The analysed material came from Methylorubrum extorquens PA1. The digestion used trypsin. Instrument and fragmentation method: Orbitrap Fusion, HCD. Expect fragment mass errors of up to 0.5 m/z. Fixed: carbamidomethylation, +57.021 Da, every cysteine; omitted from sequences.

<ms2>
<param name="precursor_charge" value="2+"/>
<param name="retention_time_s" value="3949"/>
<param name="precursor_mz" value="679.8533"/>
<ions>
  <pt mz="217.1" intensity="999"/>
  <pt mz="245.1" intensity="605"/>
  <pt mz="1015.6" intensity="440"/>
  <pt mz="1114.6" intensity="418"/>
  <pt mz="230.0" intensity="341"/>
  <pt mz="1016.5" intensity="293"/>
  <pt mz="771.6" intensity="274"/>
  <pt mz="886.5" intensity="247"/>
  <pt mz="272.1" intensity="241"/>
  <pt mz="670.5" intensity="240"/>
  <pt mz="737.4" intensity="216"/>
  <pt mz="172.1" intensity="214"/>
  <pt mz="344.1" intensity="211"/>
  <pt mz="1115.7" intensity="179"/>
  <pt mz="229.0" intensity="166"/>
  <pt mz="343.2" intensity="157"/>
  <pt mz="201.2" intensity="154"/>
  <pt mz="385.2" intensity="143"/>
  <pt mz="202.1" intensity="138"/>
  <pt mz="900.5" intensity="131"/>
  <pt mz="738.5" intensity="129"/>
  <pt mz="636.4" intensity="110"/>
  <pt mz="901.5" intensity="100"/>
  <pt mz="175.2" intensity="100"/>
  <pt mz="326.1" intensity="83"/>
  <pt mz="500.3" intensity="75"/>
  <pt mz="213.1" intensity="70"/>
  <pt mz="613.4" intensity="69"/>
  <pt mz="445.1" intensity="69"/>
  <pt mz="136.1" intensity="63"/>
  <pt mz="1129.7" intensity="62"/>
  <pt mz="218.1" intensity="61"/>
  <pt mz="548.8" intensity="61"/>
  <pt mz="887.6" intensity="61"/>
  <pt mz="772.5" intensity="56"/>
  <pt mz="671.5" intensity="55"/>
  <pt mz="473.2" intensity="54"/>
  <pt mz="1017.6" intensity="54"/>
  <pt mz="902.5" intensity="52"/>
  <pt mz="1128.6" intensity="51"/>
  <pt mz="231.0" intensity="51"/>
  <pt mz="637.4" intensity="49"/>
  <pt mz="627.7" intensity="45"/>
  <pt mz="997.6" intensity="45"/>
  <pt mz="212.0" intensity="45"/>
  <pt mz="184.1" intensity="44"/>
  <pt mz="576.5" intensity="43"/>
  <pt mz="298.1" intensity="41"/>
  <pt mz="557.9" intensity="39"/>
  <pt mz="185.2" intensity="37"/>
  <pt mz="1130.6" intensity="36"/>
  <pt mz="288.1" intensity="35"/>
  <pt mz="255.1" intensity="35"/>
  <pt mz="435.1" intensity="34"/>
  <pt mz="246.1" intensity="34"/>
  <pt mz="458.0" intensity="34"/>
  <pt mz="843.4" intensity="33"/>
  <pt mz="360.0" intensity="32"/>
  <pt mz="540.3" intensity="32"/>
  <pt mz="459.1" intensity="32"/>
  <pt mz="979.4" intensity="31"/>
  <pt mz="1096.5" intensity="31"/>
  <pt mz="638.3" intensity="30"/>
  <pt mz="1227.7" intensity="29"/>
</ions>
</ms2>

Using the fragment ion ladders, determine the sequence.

The precursor ion at m/z 679.8533 carries charge 2+, so its neutral mass is 1357.692 Da.

Reading the y ions from the C-terminus, with water plus a proton (19.018) as the start:
y1 175.2: +156.2 = R
y2 272.1: +96.9 = P
y3 385.2: +113.1 = L/I
y4 500.3: +115.1 = D
y5 613.4: +113.1 = L/I
y6 670.5: +57.1 = G
y7 771.6: +101.1 = T
y8 886.5: +114.9 = D
y9 1015.6: +129.1 = E
y10 1114.6: +99.0 = V
y11 1227.7: +113.1 = L/I
Interval from the last y ion to the full peptide (MH+): 131.0 = M

We read the b series from the N-terminus, starting from a proton (1.007):
b2 245.1: +244.1 = possibly D + E, or F + P, or L/I + M, or M(+15.99) + P (order not shown)
b3 344.1: +99.0 = V
b4 473.2: +129.1 = E

MIVEDTGLDIPR, calculated mass 1357.691 Da, is the peptide that was matched. Note that the steps do not separate L from I.

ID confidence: firm, 99%
Peak assignments:
a2 217.1
b2 245.1
y9 1015.6
y10 1114.6
y9 isotope 1016.5
y7 771.6
y8 886.5
y2 272.1
y6 670.5
b3 344.1
y10 isotope 1115.7
y3 385.2
y1 175.2
b3-H2O 326.1
y4 500.3
y5 613.4
y8 isotope 887.6
y7 isotope 772.5
y6 isotope 671.5
b4 473.2
y9-H2O 997.6
y10^2+ 557.9
y2-NH3 255.1
y10-H2O 1096.5
y11 1227.7